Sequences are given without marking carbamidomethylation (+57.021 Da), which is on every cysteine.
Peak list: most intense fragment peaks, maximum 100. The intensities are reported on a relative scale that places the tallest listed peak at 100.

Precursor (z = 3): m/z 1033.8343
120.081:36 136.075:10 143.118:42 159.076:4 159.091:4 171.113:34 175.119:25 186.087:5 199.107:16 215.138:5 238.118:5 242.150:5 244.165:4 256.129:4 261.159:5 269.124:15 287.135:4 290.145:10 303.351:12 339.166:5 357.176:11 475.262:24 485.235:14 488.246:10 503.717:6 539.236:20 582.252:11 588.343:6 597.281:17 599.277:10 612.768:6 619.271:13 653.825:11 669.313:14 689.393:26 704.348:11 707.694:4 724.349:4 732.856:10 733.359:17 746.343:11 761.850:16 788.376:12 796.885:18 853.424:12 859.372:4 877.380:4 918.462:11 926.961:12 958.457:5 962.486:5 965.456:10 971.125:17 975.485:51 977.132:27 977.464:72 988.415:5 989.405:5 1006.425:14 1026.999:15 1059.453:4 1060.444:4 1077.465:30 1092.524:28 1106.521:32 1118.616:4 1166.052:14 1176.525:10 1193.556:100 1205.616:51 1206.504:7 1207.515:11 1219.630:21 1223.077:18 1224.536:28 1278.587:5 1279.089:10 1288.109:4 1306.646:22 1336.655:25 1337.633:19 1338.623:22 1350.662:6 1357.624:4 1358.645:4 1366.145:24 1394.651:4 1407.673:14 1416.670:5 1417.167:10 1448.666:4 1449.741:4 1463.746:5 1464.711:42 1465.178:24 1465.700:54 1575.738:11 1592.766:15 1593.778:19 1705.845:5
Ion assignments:
1193.556 y11+
977.464 y27+++ isotope
975.485 y9+
1464.711 y14+
143.118 a2+
120.081 Imm-F
171.113 b2+
1106.521 y10+
1092.524 y20++
977.132 y27+++
689.393 y6+
175.119 y1+
1366.145 y25++
475.262 y4+
1465.178 y27++
1306.646 y12+
1593.778 y15+ isotope
1337.633 y24++
1223.077 y22++
796.885 y15++
733.359 y14++ isotope
597.281 y11++
199.107 internal PT
1026.999 y19++
1592.766 y15+
269.124 internal GTQ-H2O
485.235 internal PTGTQ
1166.052 y21++
1407.673 y13+
853.424 y16++
926.961 y17++
788.376 y15-NH3++
918.462 y8+
704.348 y13++
357.176 internal PTGT
1575.738 y15-NH3+
653.825 y12++
732.856 y14++
1176.525 b11+
290.145 y2+
1279.089 y23-NH3++ isotope
599.277 internal PTGTQN
1417.167 y26++ isotope
488.246 y9++
588.343 y5+
186.087 internal QG
1705.845 y16+
242.150 internal IQ
261.159 internal FI
1278.587 y23-NH3++
962.486 y18++
1416.670 y26++
215.138 internal TI
958.457 y9-NH3+
238.118 internal PTG-H2O
1394.651 b13+
287.135 internal GTQ
159.076 internal TG
724.349 y14-NH3++
1357.624 y25-NH3++
256.129 internal PTG
Assignment: AVPTGTQNFMEAFIQGTISMGNDTIGKDR
Est. probability: 99%
Calculated monoisotopic mass: 3098.4801 Da; Precursor error: +0.3 ppm; Intensity explained: 69%; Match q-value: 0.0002; Order not shown by the fragments: A1-V2, T6-Q7, N22-D23, G26-K27

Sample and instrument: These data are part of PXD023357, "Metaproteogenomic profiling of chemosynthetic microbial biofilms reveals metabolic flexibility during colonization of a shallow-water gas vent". Recorded for this sample: organism: microbial mat metagenome (Epsilon- and Gammaproteobacteria); material: filamentous microbial biofilm; setting: shallow-water marine gas vent, about 3 m depth; extract: total protein, Laemmli buffer and urea, in-gel trypsin digest; method: label-free nanoLC-MS/MS, C18, Q Exactive HF, data-dependent acquisition. The proteins underwent trypsin digestion.